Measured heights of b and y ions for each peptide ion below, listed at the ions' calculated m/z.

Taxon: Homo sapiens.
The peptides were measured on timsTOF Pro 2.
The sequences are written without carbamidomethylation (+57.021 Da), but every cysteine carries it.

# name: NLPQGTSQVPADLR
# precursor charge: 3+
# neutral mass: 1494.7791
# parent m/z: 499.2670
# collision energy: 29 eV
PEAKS
286.164, int 95 = y5++ | 288.203, int 75 = y2+ | 403.230, int 40 = y3+ | 474.267, int 16 = y4+ | 571.320, int 36 = y5+ | 798.447, int 100 = y7+ | 826.405, int 21 = b8+

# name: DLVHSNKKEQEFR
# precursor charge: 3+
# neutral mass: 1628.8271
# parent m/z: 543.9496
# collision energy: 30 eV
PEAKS
229.118, int 15 = b2+ | 322.187, int 100 = y2+ | 418.717, int 24 = y6++ | 451.230, int 46 = y3+ | 461.759, int 24 = b8++ | 465.246, int 33 = b4+ | 482.764, int 49 = y7++ | 526.280, int 18 = b9++
539.786, int 24 = y8++ | 552.278, int 36 = b5+ | 579.289, int 54 = y4+ | 583.302, int 78 = y9++ | 651.831, int 90 = y10++ | 654.831, int 9 = b11++ | 701.365, int 26 = y11++ | 708.331, int 78 = y5+
794.416, int 15 = b7+ | 836.426, int 37 = y6+ | 964.521, int 53 = y7+ | 1078.564, int 24 = y8+ | 1165.596, int 33 = y9+

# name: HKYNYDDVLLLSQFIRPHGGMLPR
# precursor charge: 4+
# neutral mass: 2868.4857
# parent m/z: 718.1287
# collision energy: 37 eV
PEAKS
384.203, int 10 = y7++ | 411.182, int 23 = b6++ | 468.696, int 51 = b7++ | 510.780, int 65 = y9++ | 516.296, int 37 = y4+ | 518.230, int 52 = b8++ | 567.322, int 69 = y10++ | 574.772, int 24 = b9++
630.339, int 44 = y6+ | 640.856, int 66 = y11++ | 704.885, int 89 = y12++ | 706.331, int 25 = b5+ | 748.401, int 100 = y13++ | 804.943, int 96 = y14++ | 821.358, int 37 = b6+ | 861.485, int 23 = y15++
864.451, int 60 = y8+ | 918.027, int 63 = y16++ | 936.385, int 23 = b7+ | 1035.453, int 10 = b8+ | 1148.537, int 26 = b9+ | 1261.621, int 22 = b10+

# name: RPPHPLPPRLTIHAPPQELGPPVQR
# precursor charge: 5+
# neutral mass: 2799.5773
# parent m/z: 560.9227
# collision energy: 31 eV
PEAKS
250.153, int 64 = y4++ | 254.161, int 54 = b2+ | 298.679, int 24 = y5++ | 303.178, int 21 = y2+ | 349.708, int 32 = b6++ | 398.235, int 43 = b7++ | 402.246, int 53 = y3+ | 448.253, int 29 = y8++
488.273, int 45 = b4+ | 499.299, int 100 = y4+ | 524.812, int 8 = b9++ | 560.809, int 38 = y10++ | 596.352, int 58 = y5+ | 609.336, int 40 = y11++ | 631.878, int 32 = b11++ | 653.373, int 55 = y6+
688.420, int 60 = b12++ | 698.410, int 8 = b6+ | 756.949, int 40 = b13++ | 766.457, int 18 = y7+ | 792.468, int 46 = b14++ | 895.500, int 31 = y8+ | 1018.071, int 22 = b18++ | 1023.558, int 18 = y9+

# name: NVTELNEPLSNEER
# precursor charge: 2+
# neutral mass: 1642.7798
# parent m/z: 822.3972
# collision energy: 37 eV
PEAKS
214.119, int 11 = b2+ | 304.162, int 27 = y2+ | 315.166, int 21 = b3+ | 433.204, int 30 = y3+ | 444.209, int 49 = b4+ | 547.247, int 19 = y4+ | 557.293, int 72 = b5+ | 634.279, int 53 = y5+
671.336, int 11 = b6+ | 747.363, int 13 = y6+ | 800.378, int 11 = b7+ | 844.416, int 100 = y7+ | 973.458, int 45 = y8+ | 1087.501, int 37 = y9+ | 1200.585, int 49 = y10+ | 1211.590, int 6 = b11+
1329.628, int 25 = y11+ | 1430.676, int 5 = y12+

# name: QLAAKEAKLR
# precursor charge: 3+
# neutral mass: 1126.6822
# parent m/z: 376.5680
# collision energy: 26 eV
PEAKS
288.203, int 100 = y2+ | 372.740, int 28 = y6++ | 408.259, int 24 = y7++ | 416.298, int 45 = y3+ | 477.293, int 33 = b9++ | 487.335, int 31 = y4+ | 512.319, int 38 = b5+ | 616.378, int 46 = y5+
641.362, int 18 = b6+ | 744.473, int 35 = y6+ | 815.510, int 6 = y7+

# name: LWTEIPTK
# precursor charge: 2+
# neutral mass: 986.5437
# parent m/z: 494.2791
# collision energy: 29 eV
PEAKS
248.160, int 49 = y2+ | 300.171, int 29 = b2+ | 345.213, int 75 = y3+ | 458.297, int 59 = y4+ | 530.261, int 13 = b4+ | 587.340, int 14 = y5+ | 688.388, int 100 = y6+ | 841.445, int 13 = b7+
874.467, int 71 = y7+